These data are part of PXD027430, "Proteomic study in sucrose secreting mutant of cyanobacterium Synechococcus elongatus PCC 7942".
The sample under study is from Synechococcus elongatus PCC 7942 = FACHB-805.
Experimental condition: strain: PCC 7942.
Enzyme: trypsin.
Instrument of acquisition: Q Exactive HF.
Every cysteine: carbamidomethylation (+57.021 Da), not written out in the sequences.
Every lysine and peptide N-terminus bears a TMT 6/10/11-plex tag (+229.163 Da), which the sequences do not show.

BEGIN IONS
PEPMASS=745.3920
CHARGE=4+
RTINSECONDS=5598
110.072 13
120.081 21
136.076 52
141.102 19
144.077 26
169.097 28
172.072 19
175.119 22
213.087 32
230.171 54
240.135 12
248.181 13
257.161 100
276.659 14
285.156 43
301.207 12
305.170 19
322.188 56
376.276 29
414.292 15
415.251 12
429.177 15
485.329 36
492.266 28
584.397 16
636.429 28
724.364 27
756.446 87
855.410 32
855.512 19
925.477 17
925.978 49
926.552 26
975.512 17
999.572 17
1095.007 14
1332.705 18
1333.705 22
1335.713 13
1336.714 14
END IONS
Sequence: AIAVGDVAPDFSLPAQDGTTVSLSDFR, fairly high, 90%
PTMs: only the fixed ones
Elemental formula: C129[13C]4H209N32[15N]O44
Calculated monoisotopic mass: 2977.5236 Da
Backbone bonds with an ion: 10 of 26
Taxon: Synechococcus elongatus
Residues whose order the peaks leave open: G5-D6, P9-V21, S22-D25
Matched peaks: b6 at 756.446, y2 at 322.188, intact tag at 230.171, b3 at 485.329, y6 at 724.364, b8 at 926.552, y1 at 175.119, imm(F) at 120.081, b7 at 855.512, b4 at 584.397, b2 at 414.292, b1 at 301.207